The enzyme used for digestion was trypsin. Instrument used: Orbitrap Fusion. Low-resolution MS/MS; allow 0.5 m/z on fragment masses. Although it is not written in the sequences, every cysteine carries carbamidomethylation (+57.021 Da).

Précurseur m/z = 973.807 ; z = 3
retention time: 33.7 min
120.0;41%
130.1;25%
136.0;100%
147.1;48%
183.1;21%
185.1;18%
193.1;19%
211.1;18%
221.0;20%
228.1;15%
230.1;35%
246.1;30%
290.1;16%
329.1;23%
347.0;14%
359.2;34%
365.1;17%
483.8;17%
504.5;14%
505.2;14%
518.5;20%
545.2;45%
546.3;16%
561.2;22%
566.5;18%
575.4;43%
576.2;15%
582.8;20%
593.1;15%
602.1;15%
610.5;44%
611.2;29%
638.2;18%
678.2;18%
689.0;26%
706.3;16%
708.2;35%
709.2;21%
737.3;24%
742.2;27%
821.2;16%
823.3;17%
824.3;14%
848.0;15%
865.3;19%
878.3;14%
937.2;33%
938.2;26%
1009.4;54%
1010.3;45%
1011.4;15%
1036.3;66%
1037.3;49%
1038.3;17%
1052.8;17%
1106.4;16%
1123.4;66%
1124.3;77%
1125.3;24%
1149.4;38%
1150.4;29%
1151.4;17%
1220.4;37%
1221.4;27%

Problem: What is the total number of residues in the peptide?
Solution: 27 residues.

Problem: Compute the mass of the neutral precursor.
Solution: 2918.399 Da, where the mass equals 3 times (m/z − 1.00728).

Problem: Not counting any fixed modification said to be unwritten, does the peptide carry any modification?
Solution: No, none to report.

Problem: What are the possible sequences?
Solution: NDVDGLDHAVLAVGYGSINGEDYWLVK - 0.99

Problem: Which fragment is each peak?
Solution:
- 136.0: imm Y
- 1123.4: y9
- 1036.3: b10
- 1009.4: y8
- 1037.3: b10 13C
- 147.1: y1
- 545.2: y4
- 610.5: b12^2+
- 575.4: b11^2+
- 1149.4: b11
- 1220.4: b12
- 230.1: b2
- 708.2: y5
- 359.2: y3
- 937.2: b9
- 246.1: y2
- 1150.4: b11 13C
- 1221.4: b12 13C
- 689.0: b14^2+
- 329.1: b3
- 709.2: y5 13C
- 823.3: y6
- 546.3: y4 13C
- 1106.4: b22^2+ or y9-17
- 228.1: y2-18